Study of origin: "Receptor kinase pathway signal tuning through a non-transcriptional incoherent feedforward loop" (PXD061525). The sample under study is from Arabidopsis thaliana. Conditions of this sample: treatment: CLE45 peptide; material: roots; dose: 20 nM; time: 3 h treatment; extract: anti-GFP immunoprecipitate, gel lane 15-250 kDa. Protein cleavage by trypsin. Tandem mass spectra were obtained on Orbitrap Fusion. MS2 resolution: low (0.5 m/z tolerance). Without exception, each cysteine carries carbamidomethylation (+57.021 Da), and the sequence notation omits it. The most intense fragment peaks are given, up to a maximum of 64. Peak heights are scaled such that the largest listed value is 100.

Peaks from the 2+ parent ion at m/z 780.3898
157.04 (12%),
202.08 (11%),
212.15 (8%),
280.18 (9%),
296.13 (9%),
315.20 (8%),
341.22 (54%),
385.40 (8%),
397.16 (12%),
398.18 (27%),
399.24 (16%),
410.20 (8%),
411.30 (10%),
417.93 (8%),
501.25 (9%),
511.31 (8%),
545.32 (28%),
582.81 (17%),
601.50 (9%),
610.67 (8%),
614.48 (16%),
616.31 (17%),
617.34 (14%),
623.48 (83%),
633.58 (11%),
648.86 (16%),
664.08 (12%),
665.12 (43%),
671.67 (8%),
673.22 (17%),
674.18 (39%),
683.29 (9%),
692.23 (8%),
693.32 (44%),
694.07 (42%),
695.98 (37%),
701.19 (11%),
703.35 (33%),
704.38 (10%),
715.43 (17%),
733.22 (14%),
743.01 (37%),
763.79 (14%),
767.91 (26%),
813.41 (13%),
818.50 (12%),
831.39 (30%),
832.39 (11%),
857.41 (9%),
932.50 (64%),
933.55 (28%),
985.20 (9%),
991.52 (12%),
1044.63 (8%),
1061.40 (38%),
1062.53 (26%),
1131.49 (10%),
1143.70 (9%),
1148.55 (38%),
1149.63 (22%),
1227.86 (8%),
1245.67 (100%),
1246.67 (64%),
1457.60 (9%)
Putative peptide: LSNPSETQSAFGPPK - 99%
Modifications: none
Formula: C68H106N18O24
Theoretical neutral mass: 1558.7627 Da
Precursor error: +1.5 ppm
Matched intensity: 53%
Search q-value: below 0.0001
Precursor neutral mass: 1558.765 Da
Residues whose order the peaks leave open: L1-N3, P13-K15
Ion assignments: 1245.67 = y12, 623.48 = y12++, 1246.67 = y12 iso1, 932.50 = y9, 341.22 = y3, 1061.40 = y10, 1148.55 = y11, 703.35 = y7, 831.39 = y8, 933.55 = y9 iso1, 545.32 = y5, 398.18 = y4, 1062.53 = y10 iso1, 1149.63 = y11 iso1, 616.31 = y6, 614.48 = y12-H2O++, 813.41 = y8-H2O, 832.39 = y8 iso1, 704.38 = y7 iso1, 1131.49 = y11-NH3, 857.41 = b8, 315.20 = b3, 1044.63 = y10-NH3